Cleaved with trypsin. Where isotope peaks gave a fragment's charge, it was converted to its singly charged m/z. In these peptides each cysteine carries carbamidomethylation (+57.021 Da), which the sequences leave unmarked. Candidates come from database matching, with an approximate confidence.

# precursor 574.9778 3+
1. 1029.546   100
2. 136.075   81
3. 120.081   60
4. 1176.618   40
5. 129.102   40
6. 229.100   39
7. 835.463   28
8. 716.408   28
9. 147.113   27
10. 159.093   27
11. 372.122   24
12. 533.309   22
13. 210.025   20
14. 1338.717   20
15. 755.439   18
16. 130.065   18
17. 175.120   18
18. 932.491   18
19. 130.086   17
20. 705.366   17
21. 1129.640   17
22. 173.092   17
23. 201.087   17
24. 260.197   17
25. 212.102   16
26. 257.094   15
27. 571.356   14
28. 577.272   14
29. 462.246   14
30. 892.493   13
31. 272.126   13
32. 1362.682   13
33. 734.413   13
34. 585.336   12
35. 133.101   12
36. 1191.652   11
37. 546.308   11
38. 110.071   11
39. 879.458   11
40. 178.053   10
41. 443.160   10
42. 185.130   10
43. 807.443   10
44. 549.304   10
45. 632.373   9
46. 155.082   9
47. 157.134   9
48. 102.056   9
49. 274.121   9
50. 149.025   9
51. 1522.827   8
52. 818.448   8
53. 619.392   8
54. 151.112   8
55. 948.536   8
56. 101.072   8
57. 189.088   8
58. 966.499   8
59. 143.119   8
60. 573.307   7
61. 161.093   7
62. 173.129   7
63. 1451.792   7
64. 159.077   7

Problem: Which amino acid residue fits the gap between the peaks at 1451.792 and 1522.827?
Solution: The spacing comes out at 71.035. That corresponds to alanine (A), residue mass 71.037.

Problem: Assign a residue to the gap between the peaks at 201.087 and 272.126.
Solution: The gap comes to 71.039. The residue that fits is alanine (A), residue mass 71.037.

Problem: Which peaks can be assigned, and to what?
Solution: y1 = 175.12, y5 = 585.34, y7 = 755.44, y8 = 892.49, y11 = 1191.65, y12 = 1338.72, y13 = 1451.79, y14 = 1522.83, b2 = 201.09, b3 = 272.13, a2 = 173.09, imm. E = 102.06, imm. H = 110.07, imm. F = 120.08

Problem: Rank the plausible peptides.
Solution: AEALFGELHGLPLAER (near certain, 99%)

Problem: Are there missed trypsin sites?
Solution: It has none.

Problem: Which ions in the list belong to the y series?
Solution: y1, y5, y7, y8, y11, y12, y13 and y14.